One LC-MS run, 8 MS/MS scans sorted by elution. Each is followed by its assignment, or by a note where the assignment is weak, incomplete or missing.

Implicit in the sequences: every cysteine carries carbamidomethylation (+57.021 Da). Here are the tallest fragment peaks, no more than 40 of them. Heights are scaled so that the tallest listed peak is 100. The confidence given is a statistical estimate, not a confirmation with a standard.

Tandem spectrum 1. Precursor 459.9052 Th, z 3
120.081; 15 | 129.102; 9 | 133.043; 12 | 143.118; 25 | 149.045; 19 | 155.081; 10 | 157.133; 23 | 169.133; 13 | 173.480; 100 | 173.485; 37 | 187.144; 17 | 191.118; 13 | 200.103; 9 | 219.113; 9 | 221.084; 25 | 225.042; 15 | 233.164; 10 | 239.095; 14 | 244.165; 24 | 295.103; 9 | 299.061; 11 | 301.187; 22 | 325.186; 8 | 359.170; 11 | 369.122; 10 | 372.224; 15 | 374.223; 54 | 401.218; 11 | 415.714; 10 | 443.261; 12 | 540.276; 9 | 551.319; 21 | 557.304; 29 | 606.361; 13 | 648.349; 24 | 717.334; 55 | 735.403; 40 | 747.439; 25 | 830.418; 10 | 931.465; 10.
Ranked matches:
* GAAFVTICNAAGPK as its M+1 isotope [very likely]
Molecular formula: C60H97N17O18S; Explained intensity: 31%
Matched peaks:
120.081; 15 (imm F) | 129.102; 9 (y1-H2O+) | 133.043; 12 (imm C(cam)) | 143.118; 25 (n/a) | 149.045; 19 (n/a) | 155.081; 10 (n/a) | 157.133; 23 (n/a) | 169.133; 13 (n/a) | 173.480; 100 (n/a) | 173.485; 37 (n/a) | 187.144; 17 (n/a) | 191.118; 13 (n/a) | 200.103; 9 (b3+) | 219.113; 9 (n/a) | 221.084; 25 (n/a) | 225.042; 15 (n/a) | 233.164; 10 (n/a) | 239.095; 14 (n/a) | 244.165; 24 (y2+) | 295.103; 9 (n/a) | 299.061; 11 (n/a) | 301.187; 22 (y3+) | 325.186; 8 (n/a) | 359.170; 11 (y7++) | 369.122; 10 (n/a) | 372.224; 15 (y4+) | 374.223; 54 (n/a) | 401.218; 11 (n/a) | 415.714; 10 (y8++) | 443.261; 12 (y5+) | 540.276; 9 (y6-NH3+) | 551.319; 21 (n/a) | 557.304; 29 (y6+) | 606.361; 13 (n/a) | 648.349; 24 (n/a) | 717.334; 55 (y7+) | 735.403; 40 (n/a) | 747.439; 25 (n/a) | 830.418; 10 (y8+) | 931.465; 10 (y9+).

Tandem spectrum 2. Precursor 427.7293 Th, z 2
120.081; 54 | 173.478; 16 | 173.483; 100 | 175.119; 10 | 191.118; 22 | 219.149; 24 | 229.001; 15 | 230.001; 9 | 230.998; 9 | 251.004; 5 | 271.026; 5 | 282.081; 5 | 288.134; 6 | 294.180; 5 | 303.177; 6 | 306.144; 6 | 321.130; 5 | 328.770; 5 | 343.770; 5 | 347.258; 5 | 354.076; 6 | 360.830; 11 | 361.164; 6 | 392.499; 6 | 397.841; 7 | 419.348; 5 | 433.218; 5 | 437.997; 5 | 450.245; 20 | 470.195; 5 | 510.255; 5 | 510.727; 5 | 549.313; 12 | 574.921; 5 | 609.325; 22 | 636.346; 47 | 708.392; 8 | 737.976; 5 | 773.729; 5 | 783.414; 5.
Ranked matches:
* AFSVFQR [near certain]
Molecular formula: C40H59N11O10; Explained intensity: 38%; Protein match: aspartate kinase (CHLRE_10g458500v5, A0A2K3DBP3); Protein's organism: Chlamydomonas reinhardtii
Matched peaks:
120.081; 54 (imm F) | 173.478; 16 (n/a) | 173.483; 100 (n/a) | 175.119; 10 (y1+) | 191.118; 22 (a2+) | 219.149; 24 (n/a) | 229.001; 15 (n/a) | 230.001; 9 (n/a) | 230.998; 9 (n/a) | 251.004; 5 (n/a) | 271.026; 5 (n/a) | 282.081; 5 (n/a) | 288.134; 6 (b3-H2O+) | 294.180; 5 (n/a) | 303.177; 6 (y2+) | 306.144; 6 (b3+) | 321.130; 5 (n/a) | 328.770; 5 (n/a) | 343.770; 5 (n/a) | 347.258; 5 (n/a) | 354.076; 6 (n/a) | 360.830; 11 (n/a) | 361.164; 6 (n/a) | 392.499; 6 (n/a) | 397.841; 7 (n/a) | 419.348; 5 (n/a) | 433.218; 5 (y3-NH3+) | 437.997; 5 (n/a) | 450.245; 20 (y3+) | 470.195; 5 (n/a) | 510.255; 5 (n/a) | 510.727; 5 (n/a) | 549.313; 12 (y4+) | 574.921; 5 (n/a) | 609.325; 22 (n/a) | 636.346; 47 (y5+) | 708.392; 8 (n/a) | 737.976; 5 (n/a) | 773.729; 5 (n/a) | 783.414; 5 (y6+).

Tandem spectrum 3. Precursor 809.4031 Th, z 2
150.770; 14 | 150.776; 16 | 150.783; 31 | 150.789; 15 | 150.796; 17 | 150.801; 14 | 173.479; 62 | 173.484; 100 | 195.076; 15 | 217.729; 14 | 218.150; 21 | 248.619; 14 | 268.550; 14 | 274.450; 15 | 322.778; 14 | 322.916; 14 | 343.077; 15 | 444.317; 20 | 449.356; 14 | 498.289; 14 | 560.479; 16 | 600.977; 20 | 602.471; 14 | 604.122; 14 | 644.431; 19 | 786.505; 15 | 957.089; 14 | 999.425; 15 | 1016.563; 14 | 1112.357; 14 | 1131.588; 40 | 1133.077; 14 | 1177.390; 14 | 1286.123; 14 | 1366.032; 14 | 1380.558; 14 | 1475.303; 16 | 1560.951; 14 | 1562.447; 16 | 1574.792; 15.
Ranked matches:
* ETAGQDDDAASLLLAK [very likely]
Molecular formula: C67H112N18O28; Explained intensity: 17%; Protein match: Uncharacterized protein (CHLRE_11g477850v5, A0A2K3D8G2); Protein's organism: Chlamydomonas reinhardtii
Matched peaks:
150.770; 14 (n/a) | 150.776; 16 (n/a) | 150.783; 31 (n/a) | 150.789; 15 (n/a) | 150.796; 17 (n/a) | 150.801; 14 (n/a) | 173.479; 62 (n/a) | 173.484; 100 (n/a) | 195.076; 15 (n/a) | 217.729; 14 (n/a) | 218.150; 21 (y2+) | 248.619; 14 (n/a) | 268.550; 14 (n/a) | 274.450; 15 (n/a) | 322.778; 14 (n/a) | 322.916; 14 (n/a) | 343.077; 15 (n/a) | 444.317; 20 (y4+) | 449.356; 14 (n/a) | 498.289; 14 (n/a) | 560.479; 16 (n/a) | 600.977; 20 (n/a) | 602.471; 14 (n/a) | 604.122; 14 (n/a) | 644.431; 19 (y6+) | 786.505; 15 (y8+) | 957.089; 14 (n/a) | 999.425; 15 (n/a) | 1016.563; 14 (y10+) | 1112.357; 14 (n/a) | 1131.588; 40 (y11+) | 1133.077; 14 (n/a) | 1177.390; 14 (n/a) | 1286.123; 14 (n/a) | 1366.032; 14 (n/a) | 1380.558; 14 (n/a) | 1475.303; 16 (n/a) | 1560.951; 14 (n/a) | 1562.447; 16 (n/a) | 1574.792; 15 (n/a).

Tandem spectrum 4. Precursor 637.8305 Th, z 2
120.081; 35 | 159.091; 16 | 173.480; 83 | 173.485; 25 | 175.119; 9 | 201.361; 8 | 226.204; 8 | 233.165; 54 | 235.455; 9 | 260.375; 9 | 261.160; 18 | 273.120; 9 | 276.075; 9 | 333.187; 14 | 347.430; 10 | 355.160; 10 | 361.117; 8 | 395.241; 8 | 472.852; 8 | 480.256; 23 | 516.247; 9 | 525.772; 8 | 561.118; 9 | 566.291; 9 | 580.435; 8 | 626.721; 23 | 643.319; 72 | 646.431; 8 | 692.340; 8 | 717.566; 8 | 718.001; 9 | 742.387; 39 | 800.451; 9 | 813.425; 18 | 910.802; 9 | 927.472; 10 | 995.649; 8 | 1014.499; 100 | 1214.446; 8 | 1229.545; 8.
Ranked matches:
* IFSNAVYFTGR [near certain]
Molecular formula: C60H87N15O16; Explained intensity: 54%; Protein match: Aminoglycoside phosphotransferase domain-containing protein (CHLRE_07g334350v5, A0A2K3DK39); Protein's organism: Chlamydomonas reinhardtii
Matched peaks:
120.081; 35 (imm F) | 159.091; 16 (n/a) | 173.480; 83 (n/a) | 173.485; 25 (n/a) | 175.119; 9 (y1+) | 201.361; 8 (n/a) | 226.204; 8 (n/a) | 233.165; 54 (a2+) | 235.455; 9 (n/a) | 260.375; 9 (n/a) | 261.160; 18 (b2+) | 273.120; 9 (internal SNA) | 276.075; 9 (n/a) | 333.187; 14 (y3+) | 347.430; 10 (n/a) | 355.160; 10 (n/a) | 361.117; 8 (n/a) | 395.241; 8 (n/a) | 472.852; 8 (n/a) | 480.256; 23 (y4+) | 516.247; 9 (b5-NH3+) | 525.772; 8 (n/a) | 561.118; 9 (n/a) | 566.291; 9 (n/a) | 580.435; 8 (n/a) | 626.721; 23 (n/a) | 643.319; 72 (y5+) | 646.431; 8 (n/a) | 692.340; 8 (n/a) | 717.566; 8 (n/a) | 718.001; 9 (n/a) | 742.387; 39 (y6+) | 800.451; 9 (n/a) | 813.425; 18 (y7+) | 910.802; 9 (n/a) | 927.472; 10 (y8+) | 995.649; 8 (n/a) | 1014.499; 100 (y9+) | 1214.446; 8 (n/a) | 1229.545; 8 (n/a).

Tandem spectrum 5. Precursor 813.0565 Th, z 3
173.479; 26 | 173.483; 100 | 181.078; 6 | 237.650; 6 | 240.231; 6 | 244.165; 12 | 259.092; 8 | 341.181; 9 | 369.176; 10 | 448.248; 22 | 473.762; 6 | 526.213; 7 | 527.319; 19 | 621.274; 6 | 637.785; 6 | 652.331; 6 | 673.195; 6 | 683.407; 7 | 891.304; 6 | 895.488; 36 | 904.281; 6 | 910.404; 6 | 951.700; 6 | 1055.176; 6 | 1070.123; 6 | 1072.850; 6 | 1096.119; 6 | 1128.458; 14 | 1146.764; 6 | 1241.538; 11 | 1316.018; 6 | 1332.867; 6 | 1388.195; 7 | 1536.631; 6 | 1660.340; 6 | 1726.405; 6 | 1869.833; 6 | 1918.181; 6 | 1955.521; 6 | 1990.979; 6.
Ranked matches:
* [Acetyl]-AEETANEHGFIETAPDGVPSVPK [very likely]
Molecular formula: C106H161N27O39; Explained intensity: 35%; Protein match: RRM domain-containing protein (CHLRE_14g628100v5, A0A2K3CYH8); Protein's organism: Chlamydomonas reinhardtii
Matched peaks:
173.479; 26 (n/a) | 173.483; 100 (n/a) | 181.078; 6 (n/a) | 237.650; 6 (n/a) | 240.231; 6 (n/a) | 244.165; 12 (y2+) | 259.092; 8 (n/a) | 341.181; 9 (internal GVPS) | 369.176; 10 (internal PDGV) | 448.248; 22 (y9++) | 473.762; 6 (n/a) | 526.213; 7 (b5-H2O+) | 527.319; 19 (y5+) | 621.274; 6 (b11++) | 637.785; 6 (n/a) | 652.331; 6 (n/a) | 673.195; 6 (n/a) | 683.407; 7 (y7+) | 891.304; 6 (n/a) | 895.488; 36 (y9+) | 904.281; 6 (n/a) | 910.404; 6 (n/a) | 951.700; 6 (n/a) | 1055.176; 6 (n/a) | 1070.123; 6 (n/a) | 1072.850; 6 (n/a) | 1096.119; 6 (n/a) | 1128.458; 14 (b10+) | 1146.764; 6 (n/a) | 1241.538; 11 (b11+) | 1316.018; 6 (n/a) | 1332.867; 6 (n/a) | 1388.195; 7 (n/a) | 1536.631; 6 (n/a) | 1660.340; 6 (n/a) | 1726.405; 6 (n/a) | 1869.833; 6 (n/a) | 1918.181; 6 (n/a) | 1955.521; 6 (n/a) | 1990.979; 6 (n/a).

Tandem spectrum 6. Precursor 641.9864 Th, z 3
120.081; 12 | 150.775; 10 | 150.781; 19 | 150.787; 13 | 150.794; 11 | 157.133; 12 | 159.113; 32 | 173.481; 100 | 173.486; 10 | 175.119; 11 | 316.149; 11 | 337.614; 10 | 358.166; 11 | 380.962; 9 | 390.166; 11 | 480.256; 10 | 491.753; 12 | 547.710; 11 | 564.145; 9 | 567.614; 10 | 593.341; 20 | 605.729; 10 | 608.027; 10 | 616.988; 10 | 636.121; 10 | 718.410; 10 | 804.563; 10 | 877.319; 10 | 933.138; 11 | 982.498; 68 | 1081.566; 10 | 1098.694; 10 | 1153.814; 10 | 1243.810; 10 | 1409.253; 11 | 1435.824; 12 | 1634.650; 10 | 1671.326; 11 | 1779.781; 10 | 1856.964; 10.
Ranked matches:
* SVEVDGQQVPYELAYAR [very likely]
Molecular formula: C85H130N22O29; Explained intensity: 30%; Protein match: Uncharacterized protein (CHLRE_07g345500v5, A0A2K3DKY9); Protein's organism: Chlamydomonas reinhardtii
Matched peaks:
120.081; 12 (n/a) | 150.775; 10 (n/a) | 150.781; 19 (n/a) | 150.787; 13 (n/a) | 150.794; 11 (n/a) | 157.133; 12 (n/a) | 159.113; 32 (a2+) | 173.481; 100 (n/a) | 173.486; 10 (n/a) | 175.119; 11 (y1+) | 316.149; 11 (b3+) | 337.614; 10 (n/a) | 358.166; 11 (n/a) | 380.962; 9 (n/a) | 390.166; 11 (internal PYE) | 480.256; 10 (y4+) | 491.753; 12 (y8++) | 547.710; 11 (n/a) | 564.145; 9 (n/a) | 567.614; 10 (n/a) | 593.341; 20 (y5+) | 605.729; 10 (n/a) | 608.027; 10 (n/a) | 616.988; 10 (n/a) | 636.121; 10 (n/a) | 718.410; 10 (n/a) | 804.563; 10 (n/a) | 877.319; 10 (n/a) | 933.138; 11 (n/a) | 982.498; 68 (y8+) | 1081.566; 10 (y9+) | 1098.694; 10 (n/a) | 1153.814; 10 (n/a) | 1243.810; 10 (n/a) | 1409.253; 11 (n/a) | 1435.824; 12 (n/a) | 1634.650; 10 (n/a) | 1671.326; 11 (n/a) | 1779.781; 10 (n/a) | 1856.964; 10 (n/a).

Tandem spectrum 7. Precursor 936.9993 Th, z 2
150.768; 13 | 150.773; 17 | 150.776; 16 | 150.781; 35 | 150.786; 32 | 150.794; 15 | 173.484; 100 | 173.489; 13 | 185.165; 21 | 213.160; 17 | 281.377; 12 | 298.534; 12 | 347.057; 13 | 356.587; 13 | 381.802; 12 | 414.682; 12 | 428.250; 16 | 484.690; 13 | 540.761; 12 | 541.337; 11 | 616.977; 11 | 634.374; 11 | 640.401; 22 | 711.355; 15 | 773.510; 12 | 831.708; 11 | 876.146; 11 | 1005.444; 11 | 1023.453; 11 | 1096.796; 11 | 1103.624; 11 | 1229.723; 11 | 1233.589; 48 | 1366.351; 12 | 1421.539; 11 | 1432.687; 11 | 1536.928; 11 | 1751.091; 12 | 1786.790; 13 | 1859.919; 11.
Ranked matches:
* VIVTNLPLSCSWQDLK [toss-up]
Matched peaks:
150.768; 13 (n/a) | 150.773; 17 (n/a) | 150.776; 16 (n/a) | 150.781; 35 (n/a) | 150.786; 32 (n/a) | 150.794; 15 (n/a) | 173.484; 100 (n/a) | 173.489; 13 (n/a) | 185.165; 21 (a2+) | 213.160; 17 (b2+) | 281.377; 12 (n/a) | 298.534; 12 (n/a) | 347.057; 13 (n/a) | 356.587; 13 (n/a) | 381.802; 12 (n/a) | 414.682; 12 (n/a) | 428.250; 16 (n/a) | 484.690; 13 (n/a) | 540.761; 12 (n/a) | 541.337; 11 (n/a) | 616.977; 11 (n/a) | 634.374; 11 (n/a) | 640.401; 22 (b6+) | 711.355; 15 (n/a) | 773.510; 12 (n/a) | 831.708; 11 (n/a) | 876.146; 11 (n/a) | 1005.444; 11 (y8-H2O+) | 1023.453; 11 (y8+) | 1096.796; 11 (n/a) | 1103.624; 11 (n/a) | 1229.723; 11 (n/a) | 1233.589; 48 (y10+) | 1366.351; 12 (n/a) | 1421.539; 11 (n/a) | 1432.687; 11 (n/a) | 1536.928; 11 (n/a) | 1751.091; 12 (n/a) | 1786.790; 13 (n/a) | 1859.919; 11 (n/a).

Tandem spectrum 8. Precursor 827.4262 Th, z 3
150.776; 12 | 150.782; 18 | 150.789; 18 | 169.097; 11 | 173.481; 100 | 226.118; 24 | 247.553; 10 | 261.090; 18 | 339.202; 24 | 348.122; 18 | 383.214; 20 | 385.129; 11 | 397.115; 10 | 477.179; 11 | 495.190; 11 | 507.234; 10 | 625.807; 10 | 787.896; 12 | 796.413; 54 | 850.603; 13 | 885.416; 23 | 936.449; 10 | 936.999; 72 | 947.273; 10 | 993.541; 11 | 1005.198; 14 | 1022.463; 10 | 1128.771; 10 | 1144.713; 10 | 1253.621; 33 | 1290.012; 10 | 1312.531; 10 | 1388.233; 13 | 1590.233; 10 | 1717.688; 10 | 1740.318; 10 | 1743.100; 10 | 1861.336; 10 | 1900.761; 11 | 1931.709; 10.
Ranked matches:
* MESFLPAIPQLPASLGASTADAHR [very likely]
Molecular formula: C109H174N30O34S; Explained intensity: 43%; Protein match: Arginine biosynthesis bifunctional protein ArgJ, chloroplastic (CHLRE_16g694850v5, A0A2K3CSB8); Protein's organism: Chlamydomonas reinhardtii
Matched peaks:
150.776; 12 (n/a) | 150.782; 18 (n/a) | 150.789; 18 (n/a) | 169.097; 11 (n/a) | 173.481; 100 (n/a) | 226.118; 24 (n/a) | 247.553; 10 (n/a) | 261.090; 18 (b2+) | 339.202; 24 (internal IPQ) | 348.122; 18 (b3+) | 383.214; 20 (y3+) | 385.129; 11 (n/a) | 397.115; 10 (n/a) | 477.179; 11 (b4-H2O+) | 495.190; 11 (b4+) | 507.234; 10 (n/a) | 625.807; 10 (n/a) | 787.896; 12 (y16-NH3++) | 796.413; 54 (y16++) | 850.603; 13 (n/a) | 885.416; 23 (y9+) | 936.449; 10 (n/a) | 936.999; 72 (y19++) | 947.273; 10 (n/a) | 993.541; 11 (y20++) | 1005.198; 14 (n/a) | 1022.463; 10 (n/a) | 1128.771; 10 (n/a) | 1144.713; 10 (n/a) | 1253.621; 33 (y13+) | 1290.012; 10 (n/a) | 1312.531; 10 (n/a) | 1388.233; 13 (n/a) | 1590.233; 10 (n/a) | 1717.688; 10 (n/a) | 1740.318; 10 (n/a) | 1743.100; 10 (n/a) | 1861.336; 10 (n/a) | 1900.761; 11 (n/a) | 1931.709; 10 (n/a).

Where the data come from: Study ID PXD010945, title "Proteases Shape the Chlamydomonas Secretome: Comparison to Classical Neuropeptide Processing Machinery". The sample was obtained from Chlamydomonas reinhardtii. Recorded for this sample: material: soluble secretome of mating gametes; extract: SDS-PAGE gel slice, tryptic digest. Peptides were generated by digestion with trypsin. Instrument = Orbitrap Fusion; fragmentation = HCD.